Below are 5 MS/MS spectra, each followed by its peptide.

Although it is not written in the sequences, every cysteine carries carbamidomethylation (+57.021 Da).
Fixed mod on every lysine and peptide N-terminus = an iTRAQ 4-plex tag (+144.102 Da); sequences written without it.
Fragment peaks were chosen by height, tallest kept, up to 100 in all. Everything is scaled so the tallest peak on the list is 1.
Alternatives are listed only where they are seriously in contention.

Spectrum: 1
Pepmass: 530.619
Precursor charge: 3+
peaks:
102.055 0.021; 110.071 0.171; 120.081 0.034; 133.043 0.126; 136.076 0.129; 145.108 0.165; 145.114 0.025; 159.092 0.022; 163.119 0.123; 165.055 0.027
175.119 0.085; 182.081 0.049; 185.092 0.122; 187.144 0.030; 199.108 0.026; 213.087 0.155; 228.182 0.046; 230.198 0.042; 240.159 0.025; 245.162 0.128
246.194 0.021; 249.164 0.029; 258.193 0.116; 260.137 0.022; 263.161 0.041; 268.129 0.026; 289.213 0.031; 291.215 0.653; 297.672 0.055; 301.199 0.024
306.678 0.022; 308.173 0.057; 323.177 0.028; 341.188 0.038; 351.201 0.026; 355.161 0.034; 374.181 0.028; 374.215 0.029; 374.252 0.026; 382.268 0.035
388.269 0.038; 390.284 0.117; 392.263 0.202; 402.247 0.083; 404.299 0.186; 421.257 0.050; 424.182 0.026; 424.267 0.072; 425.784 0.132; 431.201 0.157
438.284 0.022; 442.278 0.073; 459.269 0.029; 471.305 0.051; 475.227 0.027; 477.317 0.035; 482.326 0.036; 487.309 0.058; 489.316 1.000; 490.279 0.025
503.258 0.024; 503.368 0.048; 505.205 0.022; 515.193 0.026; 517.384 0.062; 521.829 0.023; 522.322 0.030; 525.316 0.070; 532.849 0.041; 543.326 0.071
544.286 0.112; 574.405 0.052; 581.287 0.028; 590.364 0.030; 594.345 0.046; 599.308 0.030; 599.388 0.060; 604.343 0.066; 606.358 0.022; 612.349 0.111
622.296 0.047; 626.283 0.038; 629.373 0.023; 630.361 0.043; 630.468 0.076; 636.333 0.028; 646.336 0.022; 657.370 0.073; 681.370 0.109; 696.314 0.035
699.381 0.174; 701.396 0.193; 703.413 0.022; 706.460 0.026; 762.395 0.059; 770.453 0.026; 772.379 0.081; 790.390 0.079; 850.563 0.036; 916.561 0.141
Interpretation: LPSTSCVPDPTK, confident, 99%
Source protein: Axonemal dynein light intermediate polypeptide 1 (Dnali1, Q8BVN8)
Location: 52-63
Species: Mus musculus
Measured neutral mass: 1588.835 Da
Marked peaks:
m/z 489.32: y3
m/z 291.22: y1
m/z 392.26: y2
m/z 701.40: y5
m/z 145.11: cleaved tag
m/z 213.09: internal PD
m/z 245.16: y3^2
m/z 133.04: Imm-C(cam)
m/z 185.09: internal PS
m/z 258.19: b1
m/z 612.35: b5-H2O
m/z 772.38: b6-H2O
m/z 790.39: b6
m/z 442.28: b3
m/z 424.27: b3-H2O
m/z 543.33: b4
m/z 525.32: b4-H2O
m/z 604.34: y4
m/z 762.40: a6
m/z 471.31: y3-H2O
m/z 630.36: b5
m/z 230.20: a1
m/z 374.25: y2-H2O
m/z 351.20: y5^2
m/z 199.11: internal PT

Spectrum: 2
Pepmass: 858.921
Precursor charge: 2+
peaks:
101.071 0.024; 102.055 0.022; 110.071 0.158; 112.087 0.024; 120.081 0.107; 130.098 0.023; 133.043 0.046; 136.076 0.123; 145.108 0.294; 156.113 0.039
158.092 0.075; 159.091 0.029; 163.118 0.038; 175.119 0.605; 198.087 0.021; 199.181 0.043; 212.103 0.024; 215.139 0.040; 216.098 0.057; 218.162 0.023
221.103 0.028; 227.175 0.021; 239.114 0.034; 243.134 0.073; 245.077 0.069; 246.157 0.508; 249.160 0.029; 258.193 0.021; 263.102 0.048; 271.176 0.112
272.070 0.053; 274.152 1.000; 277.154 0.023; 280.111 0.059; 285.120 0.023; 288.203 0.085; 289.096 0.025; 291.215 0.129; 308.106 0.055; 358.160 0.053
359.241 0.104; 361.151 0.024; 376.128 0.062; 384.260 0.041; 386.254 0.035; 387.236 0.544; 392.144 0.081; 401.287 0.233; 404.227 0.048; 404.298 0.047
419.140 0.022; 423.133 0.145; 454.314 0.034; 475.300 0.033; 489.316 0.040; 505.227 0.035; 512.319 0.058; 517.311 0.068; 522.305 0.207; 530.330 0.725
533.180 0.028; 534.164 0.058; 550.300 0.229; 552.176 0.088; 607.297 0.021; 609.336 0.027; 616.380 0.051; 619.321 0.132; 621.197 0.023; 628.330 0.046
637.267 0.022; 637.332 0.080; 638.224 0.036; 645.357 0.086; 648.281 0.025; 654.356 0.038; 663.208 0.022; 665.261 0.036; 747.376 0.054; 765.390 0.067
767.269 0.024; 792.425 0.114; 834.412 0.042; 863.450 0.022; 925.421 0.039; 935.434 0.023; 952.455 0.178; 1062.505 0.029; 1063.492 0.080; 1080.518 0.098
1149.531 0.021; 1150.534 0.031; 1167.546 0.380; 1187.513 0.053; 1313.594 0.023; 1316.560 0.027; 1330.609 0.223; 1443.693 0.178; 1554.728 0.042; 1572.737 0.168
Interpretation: ELYSQCFDELIR, confident, 99%
Source protein: Axonemal dynein light intermediate polypeptide 1 (Dnali1, Q8BVN8)
Location: 126-137
Species: Mus musculus
Measured neutral mass: 1715.827 Da
Marked peaks:
m/z 274.15: b1
m/z 530.33: y4
m/z 175.12: y1
m/z 387.24: b2
m/z 246.16: a1
m/z 1167.55: y9
m/z 145.11: cleaved tag
m/z 401.29: y3
m/z 550.30: b3
m/z 1330.61: y10
m/z 522.31: a3
m/z 952.46: y7
m/z 1443.69: y11
m/z 423.13: internal CFD
m/z 619.32: b4-H2O
m/z 136.08: Imm-Y
m/z 792.43: y6
m/z 271.18: y2-NH3
m/z 120.08: Imm-F
m/z 359.24: a2
m/z 1080.52: y8
m/z 552.18: internal CFDE
m/z 645.36: y5
m/z 288.20: y2
m/z 392.14: internal FDE
m/z 637.33: b4
m/z 1063.49: y8-NH3
m/z 158.09: y1-NH3
m/z 243.13: internal EL
m/z 245.08: internal DE
m/z 765.39: b5
m/z 376.13: internal SQC
m/z 280.11: internal CF-CO
m/z 512.32: y4-H2O
m/z 216.10: internal SQ
m/z 308.11: internal CF
m/z 747.38: b5-H2O
m/z 1187.51: b8
m/z 358.16: internal DEL
m/z 263.10: internal FD
m/z 133.04: Imm-C(cam)
m/z 628.33: y5-NH3
m/z 199.18: internal LI-CO
m/z 384.26: y3-NH3
m/z 215.14: internal EL-CO
m/z 925.42: b6
m/z 505.23: internal FDEL
m/z 249.16: internal LY-CO
m/z 1062.51: y8-H2O
m/z 609.34: a4
m/z 1316.56: b9
m/z 289.10: internal QC
m/z 112.09: Imm-R-NH3
m/z 101.07: Imm-Q
m/z 277.15: internal LY
m/z 935.43: y7-NH3
m/z 1313.59: y10-NH3
m/z 102.06: Imm-E
m/z 198.09: internal SQ-H2O
m/z 227.18: internal LI
m/z 1149.53: y9-H2O

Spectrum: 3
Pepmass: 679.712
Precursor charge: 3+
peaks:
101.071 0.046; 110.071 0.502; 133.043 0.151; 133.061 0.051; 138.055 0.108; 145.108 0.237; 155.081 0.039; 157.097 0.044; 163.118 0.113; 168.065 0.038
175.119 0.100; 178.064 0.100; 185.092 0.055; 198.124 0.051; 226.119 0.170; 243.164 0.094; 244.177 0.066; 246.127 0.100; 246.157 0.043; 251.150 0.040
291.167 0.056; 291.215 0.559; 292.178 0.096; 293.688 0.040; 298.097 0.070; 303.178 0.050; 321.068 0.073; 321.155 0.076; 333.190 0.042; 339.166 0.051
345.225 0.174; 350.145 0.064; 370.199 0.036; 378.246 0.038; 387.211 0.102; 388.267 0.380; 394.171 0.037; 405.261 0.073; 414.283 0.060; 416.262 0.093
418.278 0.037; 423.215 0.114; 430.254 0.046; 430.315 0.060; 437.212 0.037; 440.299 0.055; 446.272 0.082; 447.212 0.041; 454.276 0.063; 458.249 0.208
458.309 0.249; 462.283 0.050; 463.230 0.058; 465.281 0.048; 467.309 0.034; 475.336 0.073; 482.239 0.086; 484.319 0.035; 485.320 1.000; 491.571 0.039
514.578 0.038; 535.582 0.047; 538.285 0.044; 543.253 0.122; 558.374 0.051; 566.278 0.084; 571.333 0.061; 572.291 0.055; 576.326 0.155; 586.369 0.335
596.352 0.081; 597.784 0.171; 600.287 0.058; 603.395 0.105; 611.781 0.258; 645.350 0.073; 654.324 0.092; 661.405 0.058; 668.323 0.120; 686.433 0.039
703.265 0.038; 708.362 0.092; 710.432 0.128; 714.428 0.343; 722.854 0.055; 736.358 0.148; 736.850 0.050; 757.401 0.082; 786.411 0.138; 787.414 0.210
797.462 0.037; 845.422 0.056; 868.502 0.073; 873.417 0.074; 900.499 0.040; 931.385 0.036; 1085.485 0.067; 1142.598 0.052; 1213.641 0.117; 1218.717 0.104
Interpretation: VTIQQPGPSSTSPQPPK, confident, 99%
Source protein: Axonemal dynein light intermediate polypeptide 1 (Dnali1, Q8BVN8)
Location: 33-49
Species: Mus musculus
Measured neutral mass: 2036.114 Da
Marked peaks:
m/z 485.32: y3
m/z 291.22: y1
m/z 388.27: y2
m/z 714.43: b5
m/z 586.37: b4
m/z 458.31: b3
m/z 145.11: cleaved tag
m/z 345.23: b2
m/z 710.43: y5
m/z 243.16: y3^2
m/z 596.35: y4-NH3
m/z 868.50: b7
m/z 244.18: b1
m/z 430.32: a3
m/z 440.30: b3-H2O
m/z 558.37: a4
m/z 339.17: internal PGPS
m/z 101.07: Imm-Q
m/z 686.43: a5
m/z 797.46: y6
m/z 467.31: y3-H2O

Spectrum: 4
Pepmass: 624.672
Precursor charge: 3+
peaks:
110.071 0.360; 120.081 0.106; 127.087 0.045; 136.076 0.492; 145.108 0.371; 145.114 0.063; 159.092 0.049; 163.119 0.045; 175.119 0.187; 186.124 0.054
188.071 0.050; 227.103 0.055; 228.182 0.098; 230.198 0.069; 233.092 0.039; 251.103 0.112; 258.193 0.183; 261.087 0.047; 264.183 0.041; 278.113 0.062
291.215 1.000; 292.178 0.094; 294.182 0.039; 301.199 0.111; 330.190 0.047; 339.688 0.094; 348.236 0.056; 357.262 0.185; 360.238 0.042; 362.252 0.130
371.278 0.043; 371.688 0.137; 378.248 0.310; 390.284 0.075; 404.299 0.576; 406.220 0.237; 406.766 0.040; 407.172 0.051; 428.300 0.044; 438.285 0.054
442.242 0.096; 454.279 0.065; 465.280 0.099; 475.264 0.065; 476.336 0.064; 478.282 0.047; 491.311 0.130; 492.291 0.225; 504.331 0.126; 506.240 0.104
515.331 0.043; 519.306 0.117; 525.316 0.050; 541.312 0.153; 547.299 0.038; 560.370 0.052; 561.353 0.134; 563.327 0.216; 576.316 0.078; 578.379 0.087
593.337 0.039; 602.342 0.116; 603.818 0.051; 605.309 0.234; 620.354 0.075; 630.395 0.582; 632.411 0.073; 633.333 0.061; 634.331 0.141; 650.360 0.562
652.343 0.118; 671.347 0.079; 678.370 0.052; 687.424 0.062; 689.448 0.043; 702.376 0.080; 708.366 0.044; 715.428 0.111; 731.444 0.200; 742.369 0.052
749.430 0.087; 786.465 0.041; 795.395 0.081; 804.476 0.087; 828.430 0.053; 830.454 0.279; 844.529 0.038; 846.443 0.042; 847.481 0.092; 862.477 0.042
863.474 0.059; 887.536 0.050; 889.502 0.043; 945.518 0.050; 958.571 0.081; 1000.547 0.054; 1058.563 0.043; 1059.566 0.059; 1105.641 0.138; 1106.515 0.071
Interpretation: IGYSSPLTLSDQSSK picked at isotope +1, fairly confident, 90%
Measured neutral mass: 1870.994 Da (M+1 peak)
Marked peaks:
m/z 291.22: y1
m/z 136.08: Imm-Y
m/z 145.11: cleaved tag
m/z 378.25: y2
m/z 258.19: b1
m/z 634.33: b5-H2O
m/z 652.34: b5
m/z 465.28: y3
m/z 795.40: y6
m/z 576.32: y4-NH3
m/z 230.20: a1
m/z 863.47: b7 13C
m/z 945.52: b8-H2O
m/z 478.28: b3
m/z 708.37: y5
m/z 360.24: y2-H2O
m/z 862.48: b7
m/z 593.34: y4
m/z 547.30: b4-H2O
Likely co-fragmented peptide: M(+15.99)DVVHLQEQLDLK, 3+, precursor 624.68. Ions: y2 404.30, b2 407.17, b3 506.24, b4 605.31, y4 632.41, b5 742.37

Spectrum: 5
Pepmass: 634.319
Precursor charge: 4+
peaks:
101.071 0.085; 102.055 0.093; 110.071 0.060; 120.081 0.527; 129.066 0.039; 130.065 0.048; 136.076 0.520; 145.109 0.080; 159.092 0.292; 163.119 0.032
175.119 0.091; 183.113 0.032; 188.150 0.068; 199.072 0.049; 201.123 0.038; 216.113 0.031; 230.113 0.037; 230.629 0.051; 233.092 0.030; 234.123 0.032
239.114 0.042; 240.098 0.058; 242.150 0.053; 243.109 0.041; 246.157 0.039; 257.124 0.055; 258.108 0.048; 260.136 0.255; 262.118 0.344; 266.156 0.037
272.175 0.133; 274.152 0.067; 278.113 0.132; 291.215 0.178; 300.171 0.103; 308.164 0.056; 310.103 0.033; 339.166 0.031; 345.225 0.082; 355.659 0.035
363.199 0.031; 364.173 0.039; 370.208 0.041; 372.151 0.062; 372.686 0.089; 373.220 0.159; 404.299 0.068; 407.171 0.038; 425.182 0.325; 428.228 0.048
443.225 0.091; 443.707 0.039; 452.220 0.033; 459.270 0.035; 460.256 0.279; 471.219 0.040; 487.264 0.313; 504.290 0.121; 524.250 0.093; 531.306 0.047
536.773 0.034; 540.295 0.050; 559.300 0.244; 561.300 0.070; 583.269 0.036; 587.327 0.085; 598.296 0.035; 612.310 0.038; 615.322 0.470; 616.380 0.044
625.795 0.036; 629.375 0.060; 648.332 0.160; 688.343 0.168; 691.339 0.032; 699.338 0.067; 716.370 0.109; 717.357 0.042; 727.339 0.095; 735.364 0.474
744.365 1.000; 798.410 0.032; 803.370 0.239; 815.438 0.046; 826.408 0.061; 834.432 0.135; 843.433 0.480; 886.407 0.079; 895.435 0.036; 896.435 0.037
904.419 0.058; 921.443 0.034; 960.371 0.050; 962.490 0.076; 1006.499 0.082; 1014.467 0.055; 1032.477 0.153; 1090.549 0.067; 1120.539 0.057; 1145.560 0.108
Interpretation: EWVEDTQLWIQQVSSTPSTR, confident, 98%
Source protein: Axonemal dynein light intermediate polypeptide 1 (Dnali1, Q8BVN8)
Location: 77-96
Species: Mus musculus
Measured neutral mass: 2533.247 Da
Marked peaks:
m/z 735.36: y7
m/z 159.09: Imm-W
m/z 460.26: y4
m/z 559.30: b3
m/z 803.37: b5
m/z 688.34: b4
m/z 648.33: y6
m/z 1032.48: b7
m/z 834.43: y8
m/z 1145.56: b8
m/z 102.06: Imm-E
m/z 175.12: y1
m/z 443.23: y4-NH3
m/z 101.07: Imm-Q
m/z 145.11: cleaved tag
m/z 886.41: b6-H2O
m/z 962.49: y9
m/z 561.30: y5
m/z 274.15: b1
m/z 1090.55: y10
m/z 904.42: b6
m/z 1014.47: b7-H2O
m/z 230.63: y4^2
m/z 428.23: internal QLW
m/z 531.31: a3
m/z 717.36: y7-H2O
m/z 370.21: internal IQQ
m/z 246.16: a1
m/z 536.77: y10-H2O^2
m/z 363.20: y3

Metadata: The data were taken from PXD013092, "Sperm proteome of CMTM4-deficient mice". Sample: Mus musculus. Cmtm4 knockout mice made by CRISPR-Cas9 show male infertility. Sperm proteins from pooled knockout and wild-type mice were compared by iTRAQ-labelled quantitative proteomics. Conditions of this sample: material: sperm; itraq mix: Cmtm4 knockout and wild type. Protease used: trypsin. The peptides were measured on Q Exactive.